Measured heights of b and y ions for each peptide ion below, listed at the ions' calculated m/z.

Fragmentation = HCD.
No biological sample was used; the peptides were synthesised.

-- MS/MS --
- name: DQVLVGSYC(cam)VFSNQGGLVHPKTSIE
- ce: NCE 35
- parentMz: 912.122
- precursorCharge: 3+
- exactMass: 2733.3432
148.060 = 3 y1
244.093 = 100 b2
261.145 = 2 y2
343.161 = 62 b3
449.224 = 2 y4
456.245 = 15 b4
555.314 = 2 b5
577.319 = 4 y5
674.372 = 24 y6
733.884 = 2 y14++
807.418 = 3 y15++
811.431 = 10 y7
910.499 = 1 y8
936.967 = 3 y17++
1023.583 = 1 y9
1080.605 = 1 y10
1090.526 = 5 y20++
1137.626 = 6 y11
1140.060 = 1 y21++
1196.602 = 2 y22++
1379.728 = 2 y13
1466.760 = 3 y14
1613.828 = 1 y15

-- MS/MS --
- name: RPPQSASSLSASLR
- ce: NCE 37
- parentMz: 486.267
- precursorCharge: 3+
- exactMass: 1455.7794
175.119 = 32 y1
240.140 = 6 b4++
254.161 = 17 b2
288.203 = 2 y2
319.174 = 7 b6++
375.235 = 18 y3
446.272 = 29 y4
479.272 = 13 b4
533.304 = 100 y5
566.305 = 18 b5
602.320 = 13 y12++
637.342 = 12 b6
646.388 = 22 y6
724.374 = 8 b7
733.420 = 13 y7
811.406 = 21 b8
820.452 = 15 y8
924.490 = 3 b9
978.521 = 2 y10

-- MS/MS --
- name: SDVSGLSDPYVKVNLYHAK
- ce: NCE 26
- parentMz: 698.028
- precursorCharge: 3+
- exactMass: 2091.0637
203.066 = 15 b2
218.150 = 1 y2
302.135 = 15 b3
355.209 = 3 y3
389.167 = 10 b4
446.188 = 3 b5
486.785 = 2 y8++
518.272 = 2 y4
559.272 = 6 b6
631.356 = 3 y5
666.377 = 34 y11++
723.891 = 7 y12++
745.399 = 2 y6
767.407 = 33 y13++
787.907 = 1 b15++
823.949 = 13 y14++
844.468 = 4 y7
852.459 = 55 y15++
895.975 = 100 y16++
945.510 = 15 y17++
972.562 = 3 y8
1071.631 = 1 y9
1331.747 = 4 y11

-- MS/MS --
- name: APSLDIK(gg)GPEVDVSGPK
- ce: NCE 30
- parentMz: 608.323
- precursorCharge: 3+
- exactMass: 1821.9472
147.113 = 4 y1
169.097 = 20 b2
244.166 = 5 y2
256.129 = 10 b3
301.187 = 8 y3
351.195 = 3 y7++
369.213 = 3 b4
388.219 = 12 y4
464.243 = 45 y9++
484.240 = 12 b5
487.287 = 15 y5
492.753 = 8 y10++
497.272 = 3 b9++
561.793 = 3 b10++
597.324 = 15 b6
602.314 = 38 y6
613.822 = 37 y11++
670.364 = 12 y12++
701.383 = 37 y7
727.878 = 10 y13++
784.420 = 4 y14++
827.936 = 10 y15++
830.425 = 24 y8
839.462 = 6 b7
876.462 = 10 y16++
896.484 = 7 b8
927.478 = 43 y9
984.500 = 100 y10
1226.638 = 9 y11

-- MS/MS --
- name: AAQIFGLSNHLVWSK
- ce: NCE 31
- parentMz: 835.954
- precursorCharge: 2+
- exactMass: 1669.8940
143.081 = 12 b2
147.113 = 13 y1
234.145 = 26 y2
271.140 = 100 b3
384.224 = 25 b4
420.224 = 41 y3
519.293 = 14 y4
531.293 = 6 b5
542.301 = 3 y9++
570.812 = 4 y10++
588.314 = 7 b6
632.377 = 8 y5
644.346 = 12 y11++
700.888 = 11 y12++
701.398 = 13 b7
764.917 = 3 y13++
800.436 = 2 y14++
883.478 = 8 y7
970.510 = 22 y8
1039.532 = 4 b10
1083.595 = 8 y9
1140.616 = 42 y10
1152.616 = 7 b11
1251.684 = 13 b12
1287.684 = 47 y11
1400.769 = 12 y12
1437.764 = 3 b13

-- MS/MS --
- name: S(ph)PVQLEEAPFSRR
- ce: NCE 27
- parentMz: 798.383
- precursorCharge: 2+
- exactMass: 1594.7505
175.119 = 2 y1
552.793 = 2 y9++
616.823 = 8 y10++
662.373 = 2 y5
666.357 = 22 y11++
714.883 = 100 y12++
733.410 = 5 y6
862.453 = 2 y7
991.496 = 1 y8
1104.580 = 1 y9

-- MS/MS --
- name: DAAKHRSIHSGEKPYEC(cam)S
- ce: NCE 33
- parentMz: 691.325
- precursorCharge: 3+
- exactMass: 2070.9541
106.050 = 13 y1
187.071 = 33 b2
258.108 = 7 b3
266.081 = 100 y2
395.123 = 13 y3
440.243 = 13 b8++
508.773 = 93 b9++
552.289 = 27 b10++
580.800 = 7 b11++
597.248 = 20 y10++
645.321 = 47 b12++
655.239 = 53 y5
709.368 = 80 b13++
757.895 = 13 b14++
766.395 = 7 b7
775.357 = 20 y13++
783.334 = 7 y6
839.426 = 47 b15++
843.886 = 80 y14++
879.480 = 20 b8
903.948 = 80 b16++
907.934 = 27 y15++
943.452 = 20 y16++
969.398 = 20 y8
1016.538 = 13 b9
1056.430 = 33 y9

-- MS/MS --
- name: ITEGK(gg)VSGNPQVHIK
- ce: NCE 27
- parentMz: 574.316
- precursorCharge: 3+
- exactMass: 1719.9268
147.113 = 9 y1
215.139 = 34 b2
260.197 = 10 y2
361.221 = 49 y6++
397.256 = 18 y3
401.203 = 2 b4
418.243 = 4 y7++
490.270 = 6 y9++
496.324 = 9 y4
539.804 = 5 y10++
624.383 = 4 y5
643.341 = 4 b5
660.873 = 9 y11++
689.383 = 41 y12++
721.436 = 57 y6
731.376 = 8 b13++
742.409 = 4 b6
753.905 = 72 y13++
804.429 = 100 y14++
835.478 = 6 y7
886.463 = 4 b8
892.500 = 15 y8
979.532 = 38 y9
1000.506 = 9 b9
1078.600 = 21 y10

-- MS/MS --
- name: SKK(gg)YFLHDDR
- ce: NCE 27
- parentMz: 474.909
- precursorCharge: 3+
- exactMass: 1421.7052
175.119 = 21 y1
216.134 = 17 b2
271.620 = 61 y4++
290.146 = 46 y2
328.162 = 18 y5++
384.706 = 6 b5++
401.696 = 11 y6++
405.173 = 53 y3
441.248 = 8 b6++
458.272 = 11 b3
483.227 = 26 y7++
509.777 = 14 b7++
542.232 = 100 y4
567.291 = 18 b8++
604.296 = 83 y8++
621.336 = 14 b4
624.804 = 9 b9++
655.316 = 42 y5
668.344 = 4 y9++
768.404 = 34 b5
802.384 = 21 y6
881.488 = 23 b6
965.448 = 10 y7

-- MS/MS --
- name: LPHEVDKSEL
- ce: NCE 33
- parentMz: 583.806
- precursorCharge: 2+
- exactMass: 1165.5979
132.102 = 10 y1
211.144 = 9 b2
261.145 = 3 y2
296.153 = 2 y5++
348.203 = 10 b3
410.222 = 2 b7++
453.738 = 3 b8++
476.271 = 8 y4
477.246 = 7 b4
478.738 = 100 y8++
518.259 = 18 b9++
527.264 = 51 y9++
576.314 = 5 b5
591.298 = 11 y5
690.367 = 20 y6
691.341 = 13 b6
819.409 = 30 y7
906.468 = 2 b8
956.468 = 26 y8
1035.510 = 3 b9
1053.521 = 3 y9

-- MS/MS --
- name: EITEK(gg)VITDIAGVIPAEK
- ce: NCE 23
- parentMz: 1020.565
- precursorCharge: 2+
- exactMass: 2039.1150
147.113 = 2 y1
444.245 = 100 y4
473.224 = 6 b4
557.329 = 41 y5
572.298 = 3 b9++
713.419 = 21 y7
715.362 = 9 b5
784.456 = 20 y8
814.430 = 17 b6
848.978 = 9 y15++
897.540 = 10 y9
899.501 = 23 y16++
927.515 = 21 b7
1012.567 = 16 y10
1028.562 = 10 b8
1113.615 = 33 y11
1143.589 = 5 b9
1226.699 = 32 y12
1256.673 = 12 b10
1325.767 = 19 y13
1327.710 = 13 b11
1483.800 = 24 b13
1596.884 = 41 b14

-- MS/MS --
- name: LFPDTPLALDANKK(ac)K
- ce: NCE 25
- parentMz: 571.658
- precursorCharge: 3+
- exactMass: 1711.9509
261.160 = 9 b2
570.343 = 6 y10++
620.867 = 7 y11++
630.393 = 1 y5
678.380 = 4 y12++
726.906 = 100 y13++
745.420 = 2 y6
800.441 = 2 y14++
858.504 = 1 y7
929.541 = 1 y8
1139.678 = 2 y10